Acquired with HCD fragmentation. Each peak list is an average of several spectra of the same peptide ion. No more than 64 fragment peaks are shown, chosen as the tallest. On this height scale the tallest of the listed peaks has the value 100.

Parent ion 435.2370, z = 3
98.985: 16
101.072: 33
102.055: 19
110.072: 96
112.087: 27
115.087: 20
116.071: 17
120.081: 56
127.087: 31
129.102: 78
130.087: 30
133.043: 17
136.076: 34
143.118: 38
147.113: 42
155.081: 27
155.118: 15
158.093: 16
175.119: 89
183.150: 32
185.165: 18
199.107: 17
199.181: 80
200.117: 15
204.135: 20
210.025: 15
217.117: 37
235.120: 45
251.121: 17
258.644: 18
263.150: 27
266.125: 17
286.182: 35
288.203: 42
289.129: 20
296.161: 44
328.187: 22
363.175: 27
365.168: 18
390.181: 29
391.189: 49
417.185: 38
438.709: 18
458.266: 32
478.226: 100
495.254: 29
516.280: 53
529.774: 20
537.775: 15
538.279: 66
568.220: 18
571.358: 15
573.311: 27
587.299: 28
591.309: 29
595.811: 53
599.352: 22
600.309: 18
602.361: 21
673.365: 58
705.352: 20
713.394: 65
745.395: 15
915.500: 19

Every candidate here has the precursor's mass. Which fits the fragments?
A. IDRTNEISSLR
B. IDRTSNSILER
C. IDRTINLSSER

C. Matched b and y ions per candidate: 6 for A, 4 for B and 8 for C.

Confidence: very high, 99%
Peak identities:
102.055 → immonium E
112.087 → immonium R-NH3
158.093 → y1-NH3
175.119 → y1
296.161 → y5 2+
478.226 → y4
571.358 → a5
587.299 → y10-NH3 2+
591.309 → y5
595.811 → y10 2+
599.352 → b5
705.352 → y6
713.394 → b6